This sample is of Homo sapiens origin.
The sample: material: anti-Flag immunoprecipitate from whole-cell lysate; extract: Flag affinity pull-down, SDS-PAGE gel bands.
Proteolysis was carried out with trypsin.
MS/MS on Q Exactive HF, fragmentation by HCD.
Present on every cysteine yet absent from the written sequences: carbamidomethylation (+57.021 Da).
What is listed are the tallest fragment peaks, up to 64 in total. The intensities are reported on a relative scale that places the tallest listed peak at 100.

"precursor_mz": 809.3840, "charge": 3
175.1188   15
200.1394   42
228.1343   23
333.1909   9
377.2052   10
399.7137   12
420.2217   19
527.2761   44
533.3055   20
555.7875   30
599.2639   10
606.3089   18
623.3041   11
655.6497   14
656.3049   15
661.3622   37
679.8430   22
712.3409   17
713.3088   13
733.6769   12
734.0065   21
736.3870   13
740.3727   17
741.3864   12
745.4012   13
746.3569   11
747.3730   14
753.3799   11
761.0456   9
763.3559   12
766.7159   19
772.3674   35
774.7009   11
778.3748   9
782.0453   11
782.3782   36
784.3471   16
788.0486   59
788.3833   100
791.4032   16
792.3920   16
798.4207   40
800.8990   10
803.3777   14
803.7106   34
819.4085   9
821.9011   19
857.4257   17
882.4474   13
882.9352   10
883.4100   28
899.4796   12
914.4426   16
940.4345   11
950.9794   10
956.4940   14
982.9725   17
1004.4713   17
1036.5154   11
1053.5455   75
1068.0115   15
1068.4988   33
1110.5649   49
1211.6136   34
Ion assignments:
175.1188: y1
333.1909: y3
420.2217: y4
533.3055: y5
661.3622: y6
798.4207: y7
399.7137: y7++
899.4796: y8
956.4940: y9
1053.5455: y10
527.2761: y10++
1110.5649: y11
555.7875: y11++
1211.6136: y12
606.3089: y12++
772.3674: y16++
821.9011: y17++
857.4257: y18++
914.4426: y19++
982.9725: y20++
733.6769: y22+++
228.1343: b2
599.2639: b5
713.3088: b6
784.3471: b7
883.4100: b8
940.4345: b9
1068.4988: b11
882.4474: y8-NH3
1036.5154: y10-NH3
740.3727: y16-CH4SO++
763.3559: y16-H2O++
950.9794: y20-CH4SO++
819.4085: b8-CH4SO
200.1394: a2
788.0486: prec-CH4SO+++
803.3777: prec-H2O+++
803.7106: prec-NH3+++
734.0065: y22+++ isotope
788.3833: prec-CH4SO+++ isotope
Peptide matches:
  NISM(ox)HNAVGGAM(ox)TGPGTHQLSSAR 0.99
Mods: oxidation on M4 and oxidation on M12; Molecular formula: C97H160N34O35S2; Theoretical neutral mass: 2425.1227 Da; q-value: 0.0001; Organism: Homo sapiens; Neutral mass: 2425.130 Da; Order not shown by the fragments: N1-I2, S3-M4, G10-A11, S22-A23